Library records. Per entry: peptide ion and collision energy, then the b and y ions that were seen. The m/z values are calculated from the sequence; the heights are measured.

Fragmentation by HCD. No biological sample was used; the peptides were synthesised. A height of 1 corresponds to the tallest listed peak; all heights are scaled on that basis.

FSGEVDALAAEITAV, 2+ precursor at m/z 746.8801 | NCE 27
118.086/0.290 (y1)
189.123/0.830 (y2)
235.108/0.130 (b2)
290.171/0.450 (y3)
421.172/0.250 (b4)
520.240/0.250 (b5)
532.298/0.150 (y5)
706.304/0.160 (b7)
819.388/0.480 (b8)
890.425/0.440 (b9)
961.463/0.630 (b10)
1090.505/1.000 (b11)
1203.589/0.260 (b12)

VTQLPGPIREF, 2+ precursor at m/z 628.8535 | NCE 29
201.123/0.020 (b2)
329.182/0.190 (b3)
408.224/0.090 (y7 2+)
442.266/0.080 (b4)
451.230/0.020 (y3)
464.766/0.020 (y8 2+)
579.319/0.010 (y10 2+)
661.367/0.020 (y5)
718.388/0.050 (y6)
815.441/1.000 (y7)
928.525/0.090 (y8)
1056.584/0.040 (y9)
1157.631/0.020 (y10)

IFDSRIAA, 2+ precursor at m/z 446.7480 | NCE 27
161.092/0.040 (y2)
261.160/0.160 (b2)
310.164/0.020 (b5 2+)
366.706/0.020 (b6 2+)
376.187/0.020 (b3)
390.206/0.030 (y7 2+)
402.224/0.040 (b7 2+)
517.309/0.210 (y5)
619.320/0.030 (b5)
632.336/1.000 (y6)
732.404/0.030 (b6)
779.405/0.770 (y7)
803.441/0.020 (b7)

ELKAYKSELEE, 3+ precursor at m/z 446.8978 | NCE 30
148.060/1.000 (y1)
243.134/0.120 (b2)
277.103/0.020 (y2)
371.229/0.030 (b3)
390.187/0.050 (y3)
410.732/0.020 (b7 2+)
442.266/0.050 (b4)
475.253/0.050 (b8 2+)
531.795/0.040 (b9 2+)
596.316/0.020 (b10 2+)
605.329/0.070 (b5)
733.424/0.010 (b6)
820.456/0.050 (b7)
949.499/0.050 (b8)
1062.583/0.020 (b9)

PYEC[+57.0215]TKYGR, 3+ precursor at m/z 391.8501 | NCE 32
175.119/0.190 (y1)
232.140/0.350 (y2)
261.123/0.150 (b2)
262.153/0.030 (y4 2+)
312.677/0.040 (y5 2+)
390.166/0.130 (b3)
392.692/0.420 (y6 2+)
395.204/1.000 (y3)
457.213/0.230 (y7 2+)
523.299/0.410 (y4)
538.745/0.390 (y8 2+)
550.197/0.030 (b4)
624.346/0.560 (y5)
784.377/0.710 (y6)
913.420/0.250 (y7)

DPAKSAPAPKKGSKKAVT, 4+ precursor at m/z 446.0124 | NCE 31
120.066/0.260 (y1)
213.087/0.110 (b2)
219.134/0.040 (y2)
284.124/0.090 (b3)
285.648/0.040 (b6 2+)
334.174/0.220 (b7 2+)
348.557/0.140 (y10 3+)
369.693/0.030 (b8 2+)
404.587/0.360 (y12 3+)
409.758/0.060 (y8 2+)
412.219/0.030 (b4)
418.266/0.030 (y4)
428.266/0.020 (y13 3+)
455.261/0.070 (b14 3+)
457.277/0.040 (y14 3+)
473.806/0.080 (y9 2+)
497.960/0.020 (b15 3+)
499.251/0.040 (b5)
499.975/0.110 (y15 3+)
522.332/1.000 (y10 2+)
523.654/0.220 (y16 3+)
554.661/0.120 (b17 3+)
556.005/0.060 (y17 3+)
557.851/0.170 (y11 2+)
570.288/0.230 (b6)
606.377/0.350 (y12 2+)
641.896/0.040 (y13 2+)
685.412/0.170 (y14 2+)
690.414/0.120 (y7)
738.378/0.030 (b8)
749.459/0.030 (y15 2+)
818.509/0.090 (y8)

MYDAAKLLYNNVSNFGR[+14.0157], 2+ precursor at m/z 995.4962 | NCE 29
246.156/0.030 (y2)
295.111/0.030 (b2)
393.224/0.040 (y3)
410.138/0.200 (b3)
481.175/0.200 (b4)
507.267/0.050 (y4)
552.212/0.240 (b5)
594.299/0.210 (y5)
680.307/0.050 (b6)
693.368/0.050 (y6)
719.894/0.300 (y12 2+)
755.412/0.160 (y13 2+)
790.931/0.260 (y14 2+)
793.391/0.510 (b7)
807.411/0.140 (y7)
848.444/0.180 (y15 2+)
906.475/0.320 (b8)
921.454/0.440 (y8)
1069.539/0.110 (b9)
1084.517/0.960 (y9)
1197.601/1.000 (y10)
1310.685/0.900 (y11)
1438.780/0.220 (y12)
1509.817/0.100 (y13)

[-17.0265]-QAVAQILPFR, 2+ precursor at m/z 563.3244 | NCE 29
175.119/0.080 (y1)
183.076/0.040 (b2)
282.145/0.390 (b3)
322.187/0.020 (y2)
353.182/0.360 (b4)
387.237/0.030 (y6 2+)
419.240/1.000 (y3)
422.756/0.020 (y7 2+)
481.241/0.450 (b5)
532.324/0.780 (y4)
594.325/0.310 (b6)
645.408/0.730 (y5)
773.467/0.300 (y6)
844.504/0.120 (y7)

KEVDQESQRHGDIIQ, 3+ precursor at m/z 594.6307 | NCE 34
147.076/0.460 (y1)
258.145/0.020 (b2)
260.160/0.080 (y2)
357.213/0.020 (b3)
472.240/0.060 (b4)
619.300/0.050 (b10 2+)
647.810/0.020 (b11 2+)
705.324/1.000 (b12 2+)
713.339/0.010 (y12 2+)
729.341/0.010 (b6)
761.866/0.310 (b13 2+)
762.874/0.070 (y13 2+)
818.408/0.080 (b14 2+)
827.395/0.020 (y14 2+)

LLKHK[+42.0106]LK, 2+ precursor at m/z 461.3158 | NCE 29
147.113/0.210 (y1)
227.175/0.180 (b2)
260.197/0.070 (y2)
284.184/0.070 (y4 2+)
331.721/0.030 (b5 2+)
348.232/0.670 (y5 2+)
355.270/0.030 (b3)
388.263/0.040 (b6 2+)
404.774/0.590 (y6 2+)
430.302/0.270 (y3)
492.329/0.020 (b4)
567.361/1.000 (y4)
662.435/0.140 (b5)
695.456/1.000 (y5)
775.519/0.180 (b6)
808.540/0.190 (y6)

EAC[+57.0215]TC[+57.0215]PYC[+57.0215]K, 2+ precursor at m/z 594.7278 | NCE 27
147.113/0.150 (y1)
201.087/0.080 (b2)
307.143/0.240 (y2)
361.118/0.080 (b3)
364.149/0.030 (y5 2+)
414.673/0.030 (y6 2+)
462.165/0.020 (b4)
470.207/0.080 (y3)
494.688/0.350 (y7 2+)
530.206/0.040 (y8 2+)
567.260/1.000 (y4)
622.196/0.020 (b5)
727.290/0.440 (y5)
828.338/0.490 (y6)
988.369/0.240 (y7)
1059.406/0.020 (y8)

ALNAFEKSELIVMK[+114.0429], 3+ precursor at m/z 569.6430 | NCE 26
185.128/0.280 (b2)
246.136/0.050 (y3 2+)
261.156/0.960 (y1)
299.171/0.150 (b3)
302.678/0.030 (y4 2+)
370.208/0.080 (b4)
392.196/1.000 (y2)
491.265/0.600 (y3)
495.748/0.100 (b9 2+)
517.277/0.070 (b5)
552.290/0.230 (b10 2+)
595.826/0.030 (y9 2+)
604.349/0.190 (y4)
608.832/0.070 (b11 2+)
646.320/0.030 (b6)
658.366/0.040 (b12 2+)
669.360/0.150 (y10 2+)
704.879/0.260 (y11 2+)
717.433/0.070 (y5)
761.900/0.520 (y12 2+)
818.442/0.040 (y13 2+)
861.446/0.030 (b8)
990.489/0.210 (b9)
1103.573/0.450 (b10)
1216.657/0.180 (b11)
1315.726/0.030 (b12)

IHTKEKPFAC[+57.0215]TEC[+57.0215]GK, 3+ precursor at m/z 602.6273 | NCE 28
147.113/0.030 (y1)
204.134/0.050 (y2)
251.150/0.610 (b2)
352.198/0.080 (b3)
364.165/0.080 (y3)
369.219/0.020 (b6 2+)
491.279/0.030 (b8 2+)
526.798/0.060 (b9 2+)
535.226/0.160 (y9 2+)
594.255/0.100 (y5)
599.273/0.060 (y10 2+)
657.337/0.020 (b11 2+)
663.794/0.050 (y11 2+)
721.858/0.030 (b12 2+)
727.842/0.210 (y12 2+)
737.430/0.040 (b6)
754.286/0.110 (y6)
778.366/1.000 (y13 2+)
825.323/0.120 (y7)
830.385/0.030 (b14 2+)
972.391/0.020 (y8)
1069.444/0.130 (y9)
1197.539/0.020 (y10)
1326.582/0.020 (y11)

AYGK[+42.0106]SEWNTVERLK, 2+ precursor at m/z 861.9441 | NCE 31
147.113/0.090 (y1)
235.108/0.230 (b2)
462.235/0.100 (b4)
545.341/0.110 (y4)
631.330/0.080 (y10 2+)
644.409/0.100 (y5)
716.383/0.080 (y11 2+)
744.894/0.650 (y12 2+)
826.426/0.260 (y13 2+)
859.500/0.420 (y7)
1045.579/0.500 (y8)
1174.621/0.400 (y9)
1261.654/1.000 (y10)
1488.781/0.120 (y12)